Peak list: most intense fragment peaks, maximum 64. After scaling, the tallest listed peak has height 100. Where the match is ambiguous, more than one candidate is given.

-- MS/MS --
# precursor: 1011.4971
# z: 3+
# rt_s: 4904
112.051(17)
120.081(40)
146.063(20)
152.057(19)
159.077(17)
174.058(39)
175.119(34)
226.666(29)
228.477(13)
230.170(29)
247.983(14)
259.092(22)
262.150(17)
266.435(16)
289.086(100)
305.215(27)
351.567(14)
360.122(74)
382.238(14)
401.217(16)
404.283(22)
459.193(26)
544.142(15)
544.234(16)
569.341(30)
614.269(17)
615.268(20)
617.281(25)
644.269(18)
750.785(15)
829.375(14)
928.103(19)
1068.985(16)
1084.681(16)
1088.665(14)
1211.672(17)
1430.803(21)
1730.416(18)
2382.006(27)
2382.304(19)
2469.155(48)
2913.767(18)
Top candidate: [+42.0106]-MDAVNAFNQELFSLM[+15.9949]DM[+15.9949]K[+304.2071]PPISR
Certainty: 0.90
Runners-up: none found
Modifications: acetylation on the N-terminus, oxidation on M15, oxidation on M17 and a TMTpro tag on K18
Molecular formula: C126[13C]7H211N31[15N]2O41S3
Theoretical neutral mass: 3031.4778 Da
Mass error: -2.7 ppm
Protein match: SR-related and CTD-associated factor 4 (SCAF4, O95104)
Protein positions: 1-23
Species: Homo sapiens
Neutral mass: 3031.469 Da
Fragment matches:
imm F: 120.081
a1: 146.063
b1: 174.058
y1: 175.119
y2: 262.150
b2: 289.086
whole tag: 305.215
b3: 360.122
b4: 459.193
y5: 569.341
b6: 644.269
y7-64: 1084.681

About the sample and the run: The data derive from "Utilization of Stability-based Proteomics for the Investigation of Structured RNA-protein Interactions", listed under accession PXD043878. Species of origin: Homo sapiens. Sample conditions: strain: LNCaP; material: nuclear lysate. Protein cleavage by trypsin. The instrument was Orbitrap Exploris 480, and the fragmentation method was HCD.